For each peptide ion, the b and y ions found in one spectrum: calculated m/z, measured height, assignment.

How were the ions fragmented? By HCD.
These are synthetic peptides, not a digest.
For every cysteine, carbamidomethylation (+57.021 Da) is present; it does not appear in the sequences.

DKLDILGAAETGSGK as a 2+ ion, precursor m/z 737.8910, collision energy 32
	147.113:5 "y1"
	204.134:9 "y2"
	244.129:39 "b2"
	291.166:9 "y3"
	348.188:18 "y4"
	357.213:35 "b3"
	449.235:33 "y5"
	472.240:45 "b4"
	578.278:14 "y6"
	585.324:37 "b5"
	649.315:23 "y7"
	680.378:12 "y14^2"
	698.408:19 "b6"
	720.352:18 "y8"
	755.430:3 "b7"
	777.374:100 "y9"
	826.467:4 "b8"
	890.458:74 "y10"
	897.504:2 "b9"
	1003.542:24 "y11"
	1026.547:2 "b10"
	1118.569:39 "y12"
	1231.653:25 "y13"

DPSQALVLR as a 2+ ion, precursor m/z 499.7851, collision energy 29
	175.119:15 "y1"
	213.087:28 "b2"
	288.203:20 "y2"
	300.119:19 "b3"
	350.229:1 "y6^2"
	387.271:28 "y3"
	393.745:2 "y7^2"
	428.178:9 "b4"
	442.272:31 "y8^2"
	499.215:10 "b5"
	500.355:53 "y4"
	571.393:100 "y5"
	612.299:5 "b6"
	699.451:55 "y6"
	711.367:2 "b7"
	786.483:75 "y7"

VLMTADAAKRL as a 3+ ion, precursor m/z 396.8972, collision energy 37
	132.102:9 "y1"
	213.160:17 "b2"
	244.171:3 "y4^2"
	279.690:12 "y5^2"
	288.203:16 "y2"
	337.203:13 "y6^2"
	372.722:11 "y7^2"
	416.298:17 "y3"
	423.246:15 "y8^2"
	487.335:33 "y4"
	488.766:4 "y9^2"
	558.372:100 "y5"
	673.399:77 "y6"
	744.436:83 "y7"
	845.484:77 "y8"
	976.524:7 "y9"

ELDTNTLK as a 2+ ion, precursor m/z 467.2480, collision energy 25
	147.113:27 "y1"
	243.134:6 "b2"
	260.197:11 "y2"
	288.671:1 "y5^2"
	346.185:9 "y6^2"
	361.245:14 "y3"
	402.727:3 "y7^2"
	475.287:30 "y4"
	576.335:41 "y5"
	691.362:100 "y6"
	804.446:4 "y7"

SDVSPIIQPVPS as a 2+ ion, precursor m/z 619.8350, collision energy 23
	203.103:100 "y2"
	302.135:4 "b3"
	389.167:8 "b4"
	399.224:5 "y4"
	527.282:16 "y5"
	599.304:5 "b6"
	712.388:16 "b7"
	840.446:13 "b8"
	850.503:7 "y8"
	937.499:4 "b9"
	1036.567:32 "b10"

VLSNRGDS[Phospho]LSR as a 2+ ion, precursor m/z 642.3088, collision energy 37
	175.119:100 "y1"
	213.160:43 "b2"
	262.151:30 "y2"
	300.192:7 "b3"
	375.235:34 "y3"
	570.336:25 "b5"
	714.282:7 "y6"
	742.384:85 "b7"